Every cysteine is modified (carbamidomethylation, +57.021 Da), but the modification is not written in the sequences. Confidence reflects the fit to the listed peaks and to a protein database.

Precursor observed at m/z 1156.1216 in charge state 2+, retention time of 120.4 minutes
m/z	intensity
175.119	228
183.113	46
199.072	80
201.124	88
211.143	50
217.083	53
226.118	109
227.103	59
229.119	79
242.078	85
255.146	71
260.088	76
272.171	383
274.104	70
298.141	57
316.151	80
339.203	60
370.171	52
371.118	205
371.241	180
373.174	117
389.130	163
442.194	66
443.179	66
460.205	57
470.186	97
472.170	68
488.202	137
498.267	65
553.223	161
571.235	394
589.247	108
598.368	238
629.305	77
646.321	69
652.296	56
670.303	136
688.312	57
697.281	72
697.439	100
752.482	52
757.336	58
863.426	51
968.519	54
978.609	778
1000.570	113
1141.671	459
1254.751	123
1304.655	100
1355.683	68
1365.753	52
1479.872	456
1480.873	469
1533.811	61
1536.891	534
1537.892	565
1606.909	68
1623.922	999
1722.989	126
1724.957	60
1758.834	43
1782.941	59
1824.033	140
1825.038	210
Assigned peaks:
ion	m/z
y1	175.12
y2	272.17
y3	371.24
y6	598.37
y7	697.44
y10	978.61
y11	1141.67
y12	1254.75
y14	1479.87
y15	1536.89
y16	1623.92
y17	1722.99
y18	1824.03
b3	260.09
b4	389.13
b5	488.20
b6	589.25
b7	688.31
y2-NH3	255.15
y16-NH3	1606.91
b3-H2O	242.08
b4-H2O	371.12
b5-H2O	470.19
b6-H2O	571.24
b7-H2O	670.30
b8-H2O	757.34
a5	460.21
int VT-H2O	183.11
int SE-H2O	199.07
int VT	201.12
int SE	217.08
int PQ	226.12
int EV	229.12
int GSE	274.10
int SEV-H2O	298.14
int SEV	316.15
int PQL	339.20
int SGPQ	370.17
int GSEV	373.17
y14 iso1	1480.87
y15 iso1	1537.89
y18 iso1	1825.04
Interpretation: DGSEVTVSGPQLYPALVGAVVPR
Posterior probability: 99%
Not ruled out: none
Modifications: none | Monoisotopic mass: 2310.2220 Da | Mass error: +2.9 ppm | Matched intensity: 85% | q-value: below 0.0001 | Organism: Ruegeria pomeroyi | Order taken from the database: D1-S3, P10-Q11, P14-L16, G18-V20

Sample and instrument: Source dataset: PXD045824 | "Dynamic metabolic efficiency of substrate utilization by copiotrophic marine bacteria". Species listed for the study: Alteromonas macleodii and Ruegeria pomeroyi DSS-3. Peptides were produced with trypsin as the protease. The data come from Orbitrap Fusion.